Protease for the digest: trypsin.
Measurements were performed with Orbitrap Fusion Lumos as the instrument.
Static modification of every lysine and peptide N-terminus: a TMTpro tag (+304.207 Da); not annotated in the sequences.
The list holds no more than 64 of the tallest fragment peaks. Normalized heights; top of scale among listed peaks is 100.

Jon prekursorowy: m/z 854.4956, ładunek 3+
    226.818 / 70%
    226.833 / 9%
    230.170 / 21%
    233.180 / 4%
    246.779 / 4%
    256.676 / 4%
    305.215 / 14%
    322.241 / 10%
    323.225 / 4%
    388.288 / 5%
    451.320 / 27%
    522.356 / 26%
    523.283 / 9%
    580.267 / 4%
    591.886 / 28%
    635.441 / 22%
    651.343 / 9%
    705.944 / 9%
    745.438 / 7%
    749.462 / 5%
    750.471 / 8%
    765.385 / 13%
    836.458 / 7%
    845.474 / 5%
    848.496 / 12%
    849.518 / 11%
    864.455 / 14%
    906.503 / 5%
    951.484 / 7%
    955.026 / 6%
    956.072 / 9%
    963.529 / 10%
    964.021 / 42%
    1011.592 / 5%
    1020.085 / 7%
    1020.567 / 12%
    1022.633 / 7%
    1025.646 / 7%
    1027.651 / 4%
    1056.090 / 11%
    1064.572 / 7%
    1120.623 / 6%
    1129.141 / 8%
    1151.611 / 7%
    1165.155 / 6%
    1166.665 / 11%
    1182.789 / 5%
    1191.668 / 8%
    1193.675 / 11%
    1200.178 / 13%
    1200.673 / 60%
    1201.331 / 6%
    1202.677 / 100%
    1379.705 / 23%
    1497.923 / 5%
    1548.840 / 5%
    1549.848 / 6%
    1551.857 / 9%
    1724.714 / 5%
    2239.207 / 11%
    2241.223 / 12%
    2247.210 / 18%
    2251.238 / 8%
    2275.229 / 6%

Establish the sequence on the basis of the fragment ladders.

Precursor (3+) at m/z 854.4956: neutral mass 2560.465 Da.

Take water plus a proton (19.018) as the start and read the y series from the C-terminus:
y1 451.320: +432.302 = K(+304.21)
y2 522.356: +71.036 = A
y3 635.441: +113.085 = L/I
y4 750.471: +115.030 = D
y 1497.923: +747.452 = an open gap
From: last y ion; to: whole peptide (MH+); difference: 1063.55 = an open gap

Starting from a proton (1.007), the b series reads from the N-terminus:
b 523.283: +522.276 = perhaps A + M(+15.99), or M + S, after taking off the terminal +304.21 (order unknown)
b 651.343: +128.060 = Q
b 765.385: +114.042 = possibly N, or G + G
b 864.455: +99.070 = V
b 951.484: +87.029 = S
b 1064.572: +113.088 = L/I
b 1151.611: +87.039 = S
b 1379.705: +228.094 = perhaps D + L/I, or E + V, or M + P, or N + N (order unknown)

Given the precursor mass, the b ion at 1379.705 and the y ion at 750.471 break bonds that are 432.30 apart: K(+304.21)

Result: (522.276 Da)Q(114.042 Da)VSLS(228.094 Da)KDLAK, incomplete where a mass is shown. Any L could be I.

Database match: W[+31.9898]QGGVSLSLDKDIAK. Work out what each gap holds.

- [+304.2071]-W[+31.9898]: calculated 522.276, observed 522.276
- GG: calculated 114.043, observed 114.042
- LD: calculated 228.111, observed 228.094
Its calculated mass is 2560.468 Da, and the precursor gives 2560.465.

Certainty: probable
Identified fragments: cleaved tag = 305.215; y1 = 451.320; y2 = 522.356; b1 = 523.283; y5++ = 591.886; y3 = 635.441; b2 = 651.343; y7++ = 705.944; y8++ = 749.462; y4 = 750.471; b4 = 765.385; a5 = 836.458; precursor-H2O+++ = 848.496; y10++ = 849.518; b5 = 864.455; b11++ = 906.503; b6 = 951.484; b12-H2O++ = 955.026; y13++ = 956.072; b12++ = 964.021; y14-NH3++ = 1011.592; b13++ = 1020.567; b14++ = 1056.090; b7 = 1064.572; b8 = 1151.611; b10 = 1379.705; y8 = 1497.923